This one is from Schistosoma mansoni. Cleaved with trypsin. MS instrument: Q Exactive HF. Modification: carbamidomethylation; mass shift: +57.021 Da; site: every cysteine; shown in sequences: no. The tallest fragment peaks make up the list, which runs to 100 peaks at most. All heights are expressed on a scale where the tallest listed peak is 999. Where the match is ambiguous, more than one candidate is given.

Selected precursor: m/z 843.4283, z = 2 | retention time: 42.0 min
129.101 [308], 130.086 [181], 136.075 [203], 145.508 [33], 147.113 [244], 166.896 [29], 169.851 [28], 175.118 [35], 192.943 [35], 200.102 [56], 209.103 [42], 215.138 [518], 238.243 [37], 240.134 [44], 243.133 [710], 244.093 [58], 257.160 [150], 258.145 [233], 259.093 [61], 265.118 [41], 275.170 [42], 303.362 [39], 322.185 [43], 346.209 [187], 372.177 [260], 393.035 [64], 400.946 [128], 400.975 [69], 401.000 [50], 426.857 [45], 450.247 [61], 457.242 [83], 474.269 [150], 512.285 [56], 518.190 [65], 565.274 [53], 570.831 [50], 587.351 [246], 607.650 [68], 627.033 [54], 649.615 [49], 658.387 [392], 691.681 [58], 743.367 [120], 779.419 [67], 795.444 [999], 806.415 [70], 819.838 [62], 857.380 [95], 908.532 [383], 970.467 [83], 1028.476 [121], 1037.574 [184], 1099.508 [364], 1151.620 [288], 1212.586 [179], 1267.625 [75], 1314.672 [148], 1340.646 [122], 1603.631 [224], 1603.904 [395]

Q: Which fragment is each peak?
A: y1 (147.113) | y2 (275.170) | y3 (346.209) | y4 (474.269) | y5 (587.351) | y6 (658.387) | y7 (795.444) | y8 (908.532) | y9 (1037.574) | y10 (1151.620) | y11 (1314.672) | b2 (243.133) | b3 (372.177) | b8 (1028.476) | b9 (1099.508) | b10 (1212.586) | b11 (1340.646) | y1-H2O (129.101) | y1-NH3 (130.086) | y2-H2O (257.160) | y2-NH3 (258.145) | y4-NH3 (457.242) | a2 (215.138) | int(QA) (200.102) | int(HA) (209.103) | int(NE) (244.093) | int(EE) (259.093) | int(LHA) (322.185) | int(HALQ) (450.247) | Y immonium (136.075)

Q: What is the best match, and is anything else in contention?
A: LEEYNELHALQAQK (high)

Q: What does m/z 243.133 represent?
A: What appears at m/z 243.133 is b2, namely the first 2 residues (LE), charge 1+.

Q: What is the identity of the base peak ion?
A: What appears at m/z 795.444 is y7, namely the last 7 residues (HALQAQK), charge 1+.